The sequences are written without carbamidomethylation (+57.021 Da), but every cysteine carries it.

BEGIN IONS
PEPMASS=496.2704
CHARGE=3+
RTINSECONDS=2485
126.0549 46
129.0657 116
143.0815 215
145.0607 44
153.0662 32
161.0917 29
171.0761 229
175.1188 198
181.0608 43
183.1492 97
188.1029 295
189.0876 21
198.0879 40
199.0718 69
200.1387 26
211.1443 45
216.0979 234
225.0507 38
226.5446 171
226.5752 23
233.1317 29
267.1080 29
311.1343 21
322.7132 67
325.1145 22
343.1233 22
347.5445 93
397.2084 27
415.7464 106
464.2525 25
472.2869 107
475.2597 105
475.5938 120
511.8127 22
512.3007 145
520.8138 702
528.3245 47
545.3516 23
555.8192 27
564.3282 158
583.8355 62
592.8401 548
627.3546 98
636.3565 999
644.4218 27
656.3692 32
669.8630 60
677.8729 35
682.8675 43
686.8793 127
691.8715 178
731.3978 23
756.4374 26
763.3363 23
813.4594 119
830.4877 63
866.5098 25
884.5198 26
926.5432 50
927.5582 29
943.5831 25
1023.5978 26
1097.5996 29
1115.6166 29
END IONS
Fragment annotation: 175.1188 (y1+ +R), 545.3516 (y4+ +TIR), 644.4218 (y5+ +V), 322.7132 (y5++), 830.4877 (y7+ +GE), 415.7464 (y7++), 472.2869 (y8++ +L), 520.8138 (y9++ +P), 564.3282 (y10++ +S), 592.8401 (y11++ +G), 636.3565 (y12++ +S), 686.8793 (y13++ +T), 216.0979 (b2+ +NT), 528.3245 (y4-NH3+), 756.4374 (y6-NH3+), 813.4594 (y7-NH3+), 926.5432 (y8-NH3+), 1023.5978 (y9-NH3+), 511.8127 (y9-H2O++), 512.3007 (y9-NH3++), 555.8192 (y10-NH3++), 583.8355 (y11-H2O++), 627.3546 (y12-H2O++), 677.8729 (y13-H2O++), 198.0879 (b2-H2O+), 199.0718 (b2-NH3+), 343.1233 (b4-NH3+), 188.1029 (a2+), 145.0607 (SG internal), 161.0917 (TS-CO internal), 171.0761 (TS-H2O internal), 183.1492 (PL-CO internal), 189.0876 (TS internal), 211.1443 (PL internal), 397.2084 (PLGE internal)
Top hit: NTSGSPLGEVTIRR [confident]
PTMs: none; Error: -0.4 ppm; Explained intensity: 75%; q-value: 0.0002; Organism: Fervidobacterium changbaicum

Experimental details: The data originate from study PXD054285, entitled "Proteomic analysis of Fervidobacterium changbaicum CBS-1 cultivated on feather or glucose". Origin (species): Fervidobacterium changbaicum. Recorded for this sample: strain: CBS-1; genome: CP026721. The protein sample was treated with trypsin for digestion. Data were collected on Orbitrap Exploris 480.